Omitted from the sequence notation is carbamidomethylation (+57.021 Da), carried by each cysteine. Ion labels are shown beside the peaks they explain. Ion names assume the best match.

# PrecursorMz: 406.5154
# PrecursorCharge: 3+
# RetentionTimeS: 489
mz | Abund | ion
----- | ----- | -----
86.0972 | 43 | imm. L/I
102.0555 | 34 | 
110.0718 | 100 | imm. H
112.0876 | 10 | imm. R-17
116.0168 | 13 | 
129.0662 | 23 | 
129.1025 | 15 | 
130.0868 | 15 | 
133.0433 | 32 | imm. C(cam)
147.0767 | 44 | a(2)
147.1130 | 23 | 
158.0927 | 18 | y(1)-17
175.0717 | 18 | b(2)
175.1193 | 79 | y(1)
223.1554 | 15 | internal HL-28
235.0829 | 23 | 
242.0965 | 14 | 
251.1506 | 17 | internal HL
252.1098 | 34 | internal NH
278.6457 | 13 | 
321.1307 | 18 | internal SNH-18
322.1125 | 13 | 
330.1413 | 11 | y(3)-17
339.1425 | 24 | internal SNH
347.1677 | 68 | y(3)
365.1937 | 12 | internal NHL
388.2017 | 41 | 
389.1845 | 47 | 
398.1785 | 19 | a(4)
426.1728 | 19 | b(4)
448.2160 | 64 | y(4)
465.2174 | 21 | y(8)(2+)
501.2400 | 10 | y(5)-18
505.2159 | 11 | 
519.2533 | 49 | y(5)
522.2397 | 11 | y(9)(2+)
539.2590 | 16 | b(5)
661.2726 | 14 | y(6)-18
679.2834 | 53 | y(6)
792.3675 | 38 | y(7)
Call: SSNHLCATGDR
Match confidence: 0.99
Matched intensity: 75%
Backbone bonds with an ion: 8 of 10
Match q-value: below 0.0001
Precursor neutral mass: 1216.524 Da

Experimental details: The protease used was trypsin. Fragmentation mode: HCD.